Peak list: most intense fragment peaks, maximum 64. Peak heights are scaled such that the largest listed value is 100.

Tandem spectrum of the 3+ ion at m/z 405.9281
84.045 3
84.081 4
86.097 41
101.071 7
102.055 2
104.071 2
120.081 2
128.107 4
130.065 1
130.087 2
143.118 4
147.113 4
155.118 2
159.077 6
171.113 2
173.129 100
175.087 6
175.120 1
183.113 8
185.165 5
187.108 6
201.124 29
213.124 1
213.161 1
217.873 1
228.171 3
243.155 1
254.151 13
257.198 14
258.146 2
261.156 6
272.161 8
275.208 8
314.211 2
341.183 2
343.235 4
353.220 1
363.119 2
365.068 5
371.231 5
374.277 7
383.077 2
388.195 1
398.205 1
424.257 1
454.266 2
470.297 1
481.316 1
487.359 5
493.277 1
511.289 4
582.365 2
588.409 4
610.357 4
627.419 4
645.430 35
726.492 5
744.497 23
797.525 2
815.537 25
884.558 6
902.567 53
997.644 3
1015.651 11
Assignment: TVISAVGTIVKK 99%
Calculated mass: 1214.7598 Da
Precursor mass error: +2.2 ppm
Intensity explained: 85%
Cleavages seen: 10 of 11
Taxon: Homo sapiens
Observed mass: 1214.762 Da
Stretches of unproven order: T1-V2
Peak annotations:
84.045 3 unknown
84.081 4 imm K-NH3
86.097 41 imm L/I
101.071 7 unknown
102.055 2 unknown
104.071 2 unknown
120.081 2 unknown
128.107 4 unknown
130.065 1 unknown
130.087 2 y1-NH3
143.118 4 AV-CO internal
147.113 4 y1
155.118 2 unknown
159.077 6 SA internal
171.113 2 AV internal
173.129 100 a2
175.087 6 unknown
175.120 1 unknown
183.113 8 b2-H2O
185.165 5 VI-CO internal
187.108 6 unknown
201.124 29 b2
213.124 1 unknown
213.161 1 VI internal
217.873 1 unknown
228.171 3 VK internal
243.155 1 unknown
254.151 13 ISA-H2O internal
257.198 14 y2-H2O
258.146 2 SAV internal
261.156 6 unknown
272.161 8 ISA internal
275.208 8 y2
314.211 2 b3
341.183 2 unknown
343.235 4 unknown
353.220 1 unknown
363.119 2 unknown
365.068 5 unknown
371.231 5 VISA internal
374.277 7 y3
383.077 2 unknown
388.195 1 unknown
398.205 1 unknown
424.257 1 unknown
454.266 2 b5-H2O
470.297 1 unknown
481.316 1 unknown
487.359 5 y4
493.277 1 unknown
511.289 4 unknown
582.365 2 unknown
588.409 4 y5
610.357 4 b7-H2O
627.419 4 y6-H2O
645.430 35 y6
726.492 5 y7-H2O
744.497 23 y7
797.525 2 y8-H2O
815.537 25 y8
884.558 6 y9-H2O
902.567 53 y9
997.644 3 y10-H2O
1015.651 11 y10

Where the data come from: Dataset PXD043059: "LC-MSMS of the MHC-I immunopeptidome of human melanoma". Material from Homo sapiens was analysed. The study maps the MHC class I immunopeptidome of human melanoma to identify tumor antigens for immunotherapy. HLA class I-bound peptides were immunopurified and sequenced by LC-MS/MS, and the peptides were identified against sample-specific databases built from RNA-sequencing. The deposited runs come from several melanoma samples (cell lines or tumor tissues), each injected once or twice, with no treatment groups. The sample: extract: MHC class I immunoprecipitated peptides. Protease treatment was omitted before the peptides were measured. MS instrument: orbitrap.